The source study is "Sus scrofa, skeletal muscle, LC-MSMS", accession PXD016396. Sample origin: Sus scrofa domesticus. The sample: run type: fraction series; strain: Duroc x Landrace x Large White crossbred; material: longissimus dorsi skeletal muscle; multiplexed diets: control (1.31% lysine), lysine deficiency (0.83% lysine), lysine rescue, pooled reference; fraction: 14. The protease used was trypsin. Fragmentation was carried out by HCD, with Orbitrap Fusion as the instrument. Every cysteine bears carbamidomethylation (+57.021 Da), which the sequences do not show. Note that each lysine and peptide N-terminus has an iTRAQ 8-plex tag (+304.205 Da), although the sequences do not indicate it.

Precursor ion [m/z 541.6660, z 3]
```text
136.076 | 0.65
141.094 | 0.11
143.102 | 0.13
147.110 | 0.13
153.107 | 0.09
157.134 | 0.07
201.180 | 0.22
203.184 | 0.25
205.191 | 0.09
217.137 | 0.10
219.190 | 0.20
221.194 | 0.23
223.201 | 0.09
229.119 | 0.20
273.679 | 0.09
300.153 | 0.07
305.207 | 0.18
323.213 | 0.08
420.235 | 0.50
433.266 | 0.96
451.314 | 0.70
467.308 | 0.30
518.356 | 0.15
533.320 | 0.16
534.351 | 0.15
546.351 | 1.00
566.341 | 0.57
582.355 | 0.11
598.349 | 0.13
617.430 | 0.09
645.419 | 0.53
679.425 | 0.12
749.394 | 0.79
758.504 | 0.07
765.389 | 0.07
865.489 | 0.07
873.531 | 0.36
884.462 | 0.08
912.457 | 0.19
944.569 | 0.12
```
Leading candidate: QLVLDALDK, very high, 99%
Elemental formula: C59[13C]14H127N17[15N]2O21
Calculated mass: 1621.9864 Da
Intensity explained: 49%
Backbone bonds with an ion: 8 of 8
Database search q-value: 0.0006
Peptide ends: one end was not made by the enzyme
Interpreted peaks:
| m/z | ion |
|---|---|
| 451.314 | y1 |
| 566.341 | y2 |
| 679.425 | y3 |
| 865.489 | y5 |
| 433.266 | b1 |
| 546.351 | b2 |
| 645.419 | b3 |
| 758.504 | b4 |
| 873.531 | b5 |
| 944.569 | b6 |
| 518.356 | a2 |
| 617.430 | a3 |
| 229.119 | int(LD) |
| 300.153 | int(LDA) |